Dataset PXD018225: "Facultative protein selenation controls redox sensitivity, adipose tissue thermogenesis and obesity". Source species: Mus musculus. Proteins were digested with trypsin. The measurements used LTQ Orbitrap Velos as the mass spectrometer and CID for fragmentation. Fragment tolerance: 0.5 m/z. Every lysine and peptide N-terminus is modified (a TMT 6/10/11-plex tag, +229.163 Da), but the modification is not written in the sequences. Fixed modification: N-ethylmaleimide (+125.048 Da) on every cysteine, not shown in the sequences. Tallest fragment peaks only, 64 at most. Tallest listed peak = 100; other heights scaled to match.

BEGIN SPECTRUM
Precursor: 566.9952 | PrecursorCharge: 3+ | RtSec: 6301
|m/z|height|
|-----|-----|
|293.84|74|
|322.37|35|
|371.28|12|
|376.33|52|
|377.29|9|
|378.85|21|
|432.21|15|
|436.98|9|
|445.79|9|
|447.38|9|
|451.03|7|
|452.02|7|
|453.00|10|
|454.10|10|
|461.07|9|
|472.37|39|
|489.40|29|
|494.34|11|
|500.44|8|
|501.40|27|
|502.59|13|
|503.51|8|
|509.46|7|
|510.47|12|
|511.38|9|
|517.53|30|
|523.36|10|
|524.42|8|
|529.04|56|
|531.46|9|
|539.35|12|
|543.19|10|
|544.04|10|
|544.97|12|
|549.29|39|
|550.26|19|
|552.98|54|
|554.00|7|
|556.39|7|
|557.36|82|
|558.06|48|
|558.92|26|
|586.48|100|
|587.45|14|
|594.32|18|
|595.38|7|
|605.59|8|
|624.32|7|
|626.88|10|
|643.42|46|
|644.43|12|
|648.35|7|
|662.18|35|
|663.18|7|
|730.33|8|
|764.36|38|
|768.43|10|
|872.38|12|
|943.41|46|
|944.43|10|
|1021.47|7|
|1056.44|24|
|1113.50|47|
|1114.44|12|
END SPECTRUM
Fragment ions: 376.33 (y1 +K), 489.40 (y2 +L), 586.48 (y3 +P), 293.84 (y3 2+), 643.42 (y4 +G), 322.37 (y4 2+), 378.85 (y5 2+ +L), 872.38 (b4), 943.41 (b5 +A), 472.37 (b5 2+), 1056.44 (b6 +L), 529.04 (b6 2+), 1113.50 (b7 +G), 557.36 (b7 2+), 662.18 (b9 2+ +PL), 377.29 (y1 M+1), 587.45 (y3 M+1), 944.43 (b5 M+1), 1114.44 (b7 M+1)
Putative peptide: CWDIALGPLK, confident
Modifications: only the fixed ones
Elemental formula: C74[13C]8H129N15[15N]2O19S
Theoretical neutral mass: 1697.9580 Da
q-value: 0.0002
Protein: ER membrane protein complex subunit 4 (Emc4, Q9CZX9)
Protein positions: 69-78
Residues the ladder does not order: C1-I4